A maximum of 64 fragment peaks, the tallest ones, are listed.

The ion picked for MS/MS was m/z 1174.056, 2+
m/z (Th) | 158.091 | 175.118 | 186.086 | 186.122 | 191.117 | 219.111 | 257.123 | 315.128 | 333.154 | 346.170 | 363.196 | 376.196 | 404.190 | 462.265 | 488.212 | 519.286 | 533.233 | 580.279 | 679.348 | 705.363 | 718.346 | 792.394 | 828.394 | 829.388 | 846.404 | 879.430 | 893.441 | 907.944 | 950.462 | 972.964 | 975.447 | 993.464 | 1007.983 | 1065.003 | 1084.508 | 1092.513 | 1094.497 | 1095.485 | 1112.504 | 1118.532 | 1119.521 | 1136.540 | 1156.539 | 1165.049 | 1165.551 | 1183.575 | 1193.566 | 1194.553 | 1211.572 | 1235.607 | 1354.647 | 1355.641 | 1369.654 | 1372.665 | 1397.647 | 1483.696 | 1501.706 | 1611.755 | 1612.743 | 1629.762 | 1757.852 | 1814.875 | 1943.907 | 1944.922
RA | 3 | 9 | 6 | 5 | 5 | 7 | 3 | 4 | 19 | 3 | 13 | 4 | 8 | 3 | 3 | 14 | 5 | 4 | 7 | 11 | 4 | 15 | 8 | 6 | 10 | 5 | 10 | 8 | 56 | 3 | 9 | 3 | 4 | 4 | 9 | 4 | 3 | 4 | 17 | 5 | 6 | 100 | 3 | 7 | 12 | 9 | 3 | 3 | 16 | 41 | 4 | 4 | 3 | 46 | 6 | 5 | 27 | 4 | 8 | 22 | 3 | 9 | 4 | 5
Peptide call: FANAEGKQEHVWGTSWGVSTR [0.99]
Modifications: none
Calculated mass: 2346.1141 Da
Explained intensity: 95%
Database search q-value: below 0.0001
Protein's organism: Flavobacterium johnsoniae
Neutral mass: 2346.097 Da
Interpreted peaks: 175.12 (y1), 363.20 (y3), 462.27 (y4), 519.29 (y5), 705.36 (y6), 792.39 (y7), 893.44 (y8), 950.46 (y9), 1136.54 (y10), 1235.61 (y11), 1372.67 (y12), 1501.71 (y13), 1629.76 (y14), 1757.85 (y15), 879.43 (y15^2), 1814.88 (y16), 907.94 (y16^2), 1943.91 (y17), 1007.98 (y18^2), 1065.00 (y19^2), 219.11 (b2), 333.15 (b3), 404.19 (b4), 533.23 (b5), 718.35 (b7), 846.40 (b8), 975.45 (b9), 1112.50 (b10), 1211.57 (b11), 1397.65 (b12), 158.09 (y1-17), 346.17 (y3-17), 1118.53 (y10-18), 1119.52 (y10-17), 1354.65 (y12-18), 1355.64 (y12-17), 1483.70 (y13-18), 1611.76 (y14-18), 1612.74 (y14-17), 828.39 (b8-18), 1094.50 (b10-18), 1095.49 (b10-17), 1193.57 (b11-18), 1194.55 (b11-17), 191.12 (a2), 376.20 (a4), 1084.51 (a10), 1183.58 (a11), 1369.65 (a12), 1165.05 (p-18^2), 1165.55 (p-17^2), 186.09 (int. AN), 186.12 (int. GK), 257.12 (int. ANA), 315.13 (int. NAE), 1944.92 (y17 isotope)

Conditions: Origin (species): Flavobacterium johnsoniae UW101. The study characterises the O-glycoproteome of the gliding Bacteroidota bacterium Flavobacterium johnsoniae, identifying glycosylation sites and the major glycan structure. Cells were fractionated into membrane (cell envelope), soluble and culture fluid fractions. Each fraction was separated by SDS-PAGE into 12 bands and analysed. The sample: strain: UW101; material: soluble fraction; extract: SDS-PAGE gel bands, trypsin digest. Cleavage enzyme: trypsin. The instrument in this experiment was Orbitrap Fusion Lumos.